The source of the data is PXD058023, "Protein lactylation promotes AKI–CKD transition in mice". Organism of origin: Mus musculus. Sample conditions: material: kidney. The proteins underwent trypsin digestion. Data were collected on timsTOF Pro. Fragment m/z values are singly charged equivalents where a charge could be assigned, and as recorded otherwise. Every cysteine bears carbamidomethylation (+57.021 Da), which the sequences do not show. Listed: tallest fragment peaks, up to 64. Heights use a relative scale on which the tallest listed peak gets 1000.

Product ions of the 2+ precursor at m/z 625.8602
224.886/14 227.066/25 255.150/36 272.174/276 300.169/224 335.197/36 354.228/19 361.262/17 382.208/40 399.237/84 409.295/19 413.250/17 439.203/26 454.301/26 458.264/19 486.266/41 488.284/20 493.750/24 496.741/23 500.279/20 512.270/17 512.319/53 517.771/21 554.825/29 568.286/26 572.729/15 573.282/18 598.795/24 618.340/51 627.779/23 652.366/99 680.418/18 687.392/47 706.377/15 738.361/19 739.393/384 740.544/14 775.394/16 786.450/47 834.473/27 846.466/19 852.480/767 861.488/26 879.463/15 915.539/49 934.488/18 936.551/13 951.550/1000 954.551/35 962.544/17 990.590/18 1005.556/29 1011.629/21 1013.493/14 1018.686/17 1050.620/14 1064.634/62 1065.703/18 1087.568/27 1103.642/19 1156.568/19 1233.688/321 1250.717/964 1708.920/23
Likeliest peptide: WLVLSGK(+86.04)FSK [0.60]; alternatively WLVLSGKFSK(+86.04) [0.25]
The fragments leave the site open.
Protein match: Organic anion transporter 3 (Slc22a8, O88909)
Residues: 262-271
Organism: Mus musculus
Precursor neutral mass: 1249.706 Da
Interpreted peaks for the leading candidate:
272.17 a2
300.17 b2
399.24 b3
500.28 b8-H2O²⁺
512.32 b4
652.37 y5
739.39 y6
834.47 y7-H2O
852.48 y7
951.55 y8
1064.63 y9
1087.57 b9-NH3
1250.72 precursor